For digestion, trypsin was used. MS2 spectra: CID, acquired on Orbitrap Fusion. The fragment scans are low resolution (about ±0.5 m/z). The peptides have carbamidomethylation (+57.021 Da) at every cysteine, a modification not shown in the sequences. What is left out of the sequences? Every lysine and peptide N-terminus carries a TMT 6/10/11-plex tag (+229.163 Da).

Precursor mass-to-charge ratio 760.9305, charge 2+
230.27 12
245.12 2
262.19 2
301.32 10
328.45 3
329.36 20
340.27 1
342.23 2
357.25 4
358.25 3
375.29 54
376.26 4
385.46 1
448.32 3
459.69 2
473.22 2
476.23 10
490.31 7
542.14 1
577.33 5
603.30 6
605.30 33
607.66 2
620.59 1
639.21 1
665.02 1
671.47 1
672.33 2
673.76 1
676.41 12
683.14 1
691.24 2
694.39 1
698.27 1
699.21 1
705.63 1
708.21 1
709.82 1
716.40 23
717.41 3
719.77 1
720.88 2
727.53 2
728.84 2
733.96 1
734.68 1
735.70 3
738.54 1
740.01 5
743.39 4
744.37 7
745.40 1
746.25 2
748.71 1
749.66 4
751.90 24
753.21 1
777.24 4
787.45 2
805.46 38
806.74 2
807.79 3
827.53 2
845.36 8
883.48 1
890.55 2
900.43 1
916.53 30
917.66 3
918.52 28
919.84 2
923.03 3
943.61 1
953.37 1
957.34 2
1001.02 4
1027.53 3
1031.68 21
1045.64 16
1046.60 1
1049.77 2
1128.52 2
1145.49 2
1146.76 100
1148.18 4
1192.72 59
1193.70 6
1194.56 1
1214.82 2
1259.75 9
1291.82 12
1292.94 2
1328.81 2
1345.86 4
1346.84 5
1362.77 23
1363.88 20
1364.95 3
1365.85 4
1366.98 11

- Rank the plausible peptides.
  VFEAELLDISR (confidence 0.99)

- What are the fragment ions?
  375.29 [y3] | 490.31 [y4] | 603.30 [y5] | 716.40 [y6] | 845.36 [y7] | 916.53 [y8] | 1045.64 [y9] | 1192.72 [y10] | 329.36 [b1] | 476.23 [b2] | 605.30 [b3] | 676.41 [b4] | 805.46 [b5] | 918.52 [b6] | 1031.68 [b7] | 1146.76 [b8] | 1259.75 [b9] | 1346.84 [b10] | 357.25 [y3-H2O] | 473.22 [y4-NH3] | 827.53 [y7-H2O] | 1027.53 [y9-H2O] | 787.45 [b5-H2O] | 1328.81 [b10-H2O] | 301.32 [a1] | 448.32 [a2] | 577.33 [a3] | 751.90 [precursor-H2O(2+)] | 376.26 [y3 M+1] | 717.41 [y6 M+1] | 917.66 [y8 M+1] | 1046.60 [y9 M+1] | 1193.70 [y10 M+1]